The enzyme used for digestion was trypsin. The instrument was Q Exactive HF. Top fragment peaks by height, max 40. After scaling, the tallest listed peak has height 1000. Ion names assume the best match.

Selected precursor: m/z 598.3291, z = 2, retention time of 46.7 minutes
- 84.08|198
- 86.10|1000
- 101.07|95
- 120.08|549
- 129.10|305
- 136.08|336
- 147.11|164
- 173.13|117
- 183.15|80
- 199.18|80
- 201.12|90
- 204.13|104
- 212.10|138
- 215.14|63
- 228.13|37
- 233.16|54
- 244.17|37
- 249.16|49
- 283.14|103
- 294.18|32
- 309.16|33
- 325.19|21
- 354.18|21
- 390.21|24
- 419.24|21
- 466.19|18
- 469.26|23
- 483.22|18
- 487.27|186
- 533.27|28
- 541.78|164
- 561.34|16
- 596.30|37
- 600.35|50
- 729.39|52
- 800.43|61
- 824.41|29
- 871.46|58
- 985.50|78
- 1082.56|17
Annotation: K-17 immonium (84.08) | L/I immonium (86.10) | y1-18 (129.10) | y1 (147.11) | a2 (183.15) | y2 (204.13) | int(PN) (212.10) | int(PNA) (283.14) | b3 (325.19) | int(PNAA) (354.18) | y3 (390.21) | y4-18 (469.26) | int(PNAAE) (483.22) | y4 (487.27) | y10-17^2+ (533.27) | y10^2+ (541.78) | b6 (596.30) | y5 (600.35) | y6 (729.39) | y7 (800.43) | y8 (871.46) | y9 (985.50) | y10 (1082.56)
Leading candidate: IPNAAELPWGK
P(correct): 99%
Not ruled out: nothing close
Molecular formula: C56H86N14O15
Share of listed intensity explained: 64%
Neutral mass: 1194.644 Da
Cleavage: one end was not made by the enzyme
Order taken from the database: none